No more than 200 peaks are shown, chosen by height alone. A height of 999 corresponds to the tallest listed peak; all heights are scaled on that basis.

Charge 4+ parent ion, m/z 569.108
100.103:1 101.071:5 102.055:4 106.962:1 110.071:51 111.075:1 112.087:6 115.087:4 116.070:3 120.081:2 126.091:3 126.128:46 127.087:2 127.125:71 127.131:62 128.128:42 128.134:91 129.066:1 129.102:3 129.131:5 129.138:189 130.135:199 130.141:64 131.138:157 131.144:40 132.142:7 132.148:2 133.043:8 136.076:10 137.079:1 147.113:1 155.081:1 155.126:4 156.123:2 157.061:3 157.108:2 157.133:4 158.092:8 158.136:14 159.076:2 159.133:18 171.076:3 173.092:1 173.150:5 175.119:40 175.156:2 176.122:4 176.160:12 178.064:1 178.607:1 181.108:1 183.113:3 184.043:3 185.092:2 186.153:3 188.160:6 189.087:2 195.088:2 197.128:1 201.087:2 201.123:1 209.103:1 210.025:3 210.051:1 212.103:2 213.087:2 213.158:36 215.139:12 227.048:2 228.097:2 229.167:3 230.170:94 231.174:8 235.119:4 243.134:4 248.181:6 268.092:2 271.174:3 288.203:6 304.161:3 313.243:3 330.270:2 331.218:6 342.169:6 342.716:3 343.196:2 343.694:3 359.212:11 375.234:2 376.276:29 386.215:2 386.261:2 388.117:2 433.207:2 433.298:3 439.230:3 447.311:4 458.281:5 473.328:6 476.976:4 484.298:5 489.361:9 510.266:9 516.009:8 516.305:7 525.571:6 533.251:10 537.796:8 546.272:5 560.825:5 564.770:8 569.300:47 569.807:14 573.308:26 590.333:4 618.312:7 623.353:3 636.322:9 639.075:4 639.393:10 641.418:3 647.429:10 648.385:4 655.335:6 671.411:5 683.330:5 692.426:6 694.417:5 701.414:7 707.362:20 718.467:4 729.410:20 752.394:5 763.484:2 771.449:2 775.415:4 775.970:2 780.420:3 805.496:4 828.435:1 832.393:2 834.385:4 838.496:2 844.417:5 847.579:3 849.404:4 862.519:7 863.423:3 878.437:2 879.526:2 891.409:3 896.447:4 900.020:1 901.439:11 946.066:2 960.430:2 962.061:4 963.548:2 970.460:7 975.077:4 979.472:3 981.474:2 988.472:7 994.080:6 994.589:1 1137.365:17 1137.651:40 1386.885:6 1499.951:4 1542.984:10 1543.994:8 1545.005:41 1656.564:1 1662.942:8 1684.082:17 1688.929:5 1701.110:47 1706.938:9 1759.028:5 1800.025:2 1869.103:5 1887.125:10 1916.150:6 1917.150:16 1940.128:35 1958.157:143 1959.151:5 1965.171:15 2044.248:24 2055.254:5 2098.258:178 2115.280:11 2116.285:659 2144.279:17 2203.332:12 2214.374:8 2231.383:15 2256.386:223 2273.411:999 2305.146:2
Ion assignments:
* 2273.411 = prec
* 130.135 = reporter ion
* 129.138 = reporter ion
* 131.138 = reporter ion
* 230.170 = tag ion
* 128.134 = reporter ion
* 127.125 = reporter ion
* 130.141 = reporter ion
* 127.131 = reporter ion
* 1701.110 = y9
* 126.128 = reporter ion
* 128.128 = reporter ion
* 1545.005 = y8
* 131.144 = reporter ion
* 376.276 = y1
* 573.308 = b3
* 729.410 = b4
* 1684.082 = y9-NH3
* 359.212 = b1
* 231.174 = tag ion isotope
* 132.142 = reporter ion isotope
* 701.414 = a4
* 112.087 = immonium R-NH3
* 331.218 = a1
* 129.131 = reporter ion
* 458.281 = b2
* 639.075 = y11+++
* 102.055 = immonium E
* 847.579 = y3
* 132.148 = reporter ion isotope
Peptide: [TMT6plex]-EVDRPGSK[TMT6plex]VNK[TMT6plex]K[TMT6plex] (confidence 90%)
Modified residues: a TMT 6/10/11-plex tag on the N-terminus, a TMT 6/10/11-plex tag on K8, a TMT 6/10/11-plex tag on K11 and a TMT 6/10/11-plex tag on K12
Intensity explained: 51%
Bond coverage: 6 of 11
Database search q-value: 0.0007
Protein match: Large ribosomal subunit protein uL3 (RPL3, P39023)
Taxon: Homo sapiens

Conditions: The sample derives from Homo sapiens. The sample: material: esophageal biopsy; multiplexed: Barrett's esophagus, paired adjacent normal and non-Barrett's control biopsies. The proteins had been digested by trypsin. The data come from Q Exactive HF-X. Fragment peaks have been charge-reduced to 1+ wherever their charge could be determined.